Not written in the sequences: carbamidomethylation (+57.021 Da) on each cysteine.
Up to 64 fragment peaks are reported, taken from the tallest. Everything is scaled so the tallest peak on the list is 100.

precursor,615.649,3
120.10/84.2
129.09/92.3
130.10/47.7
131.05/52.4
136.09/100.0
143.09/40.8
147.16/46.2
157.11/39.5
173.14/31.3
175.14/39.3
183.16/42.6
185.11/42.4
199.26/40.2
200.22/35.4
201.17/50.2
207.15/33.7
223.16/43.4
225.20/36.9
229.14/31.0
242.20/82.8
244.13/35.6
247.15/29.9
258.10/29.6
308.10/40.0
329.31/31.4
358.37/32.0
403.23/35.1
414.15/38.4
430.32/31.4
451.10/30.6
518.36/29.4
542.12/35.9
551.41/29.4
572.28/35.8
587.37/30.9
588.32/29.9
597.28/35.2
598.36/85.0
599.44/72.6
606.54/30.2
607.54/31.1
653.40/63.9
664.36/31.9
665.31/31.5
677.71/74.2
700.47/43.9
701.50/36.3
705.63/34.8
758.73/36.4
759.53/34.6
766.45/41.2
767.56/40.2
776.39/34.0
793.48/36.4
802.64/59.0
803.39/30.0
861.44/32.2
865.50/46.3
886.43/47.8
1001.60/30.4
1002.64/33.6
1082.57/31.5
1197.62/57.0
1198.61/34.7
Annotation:
- 175.14: y1+ +R
- 403.23: y3+ +VE
- 653.40: y5+ +HL
- 766.45: y6+ +I
- 865.50: y7+ +V
- 1082.57: y9+ +GC
- 542.12: y9++
- 1197.62: y10+ +D
- 677.71: y12++ +GV
- 802.64: y14++ +SY
- 242.20: b2+ +LQ
- 597.28: b11++
- 157.11: y1-H2O+
- 136.09: immonium Y
- 1198.61: y10+ iso1
Best match: LQSYGVDGCVIHLVER
How sure: 99%
PTMs: only the fixed ones; Intensity explained: 28%; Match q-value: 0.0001; Protein: Large proline-rich protein BAG6 (A0A913XW00); Protein's organism: Exaiptasia diaphana; Measured neutral mass: 1843.925 Da; Residues the ladder does not order: L1-Q2, S3-Y4, G5-V6, G8-C9, H12-L13, V14-E15

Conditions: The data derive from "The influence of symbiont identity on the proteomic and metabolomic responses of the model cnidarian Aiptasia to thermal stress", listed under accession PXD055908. Sampled organism(s): Exaiptasia diaphana. Conditions of this sample: material: host tissue fraction (symbionts removed). The digest was prepared with trypsin. Mass spectrometer Orbitrap Fusion Lumos, fragmentation HCD. Fragments were measured at unit resolution, so match them within 0.5 m/z.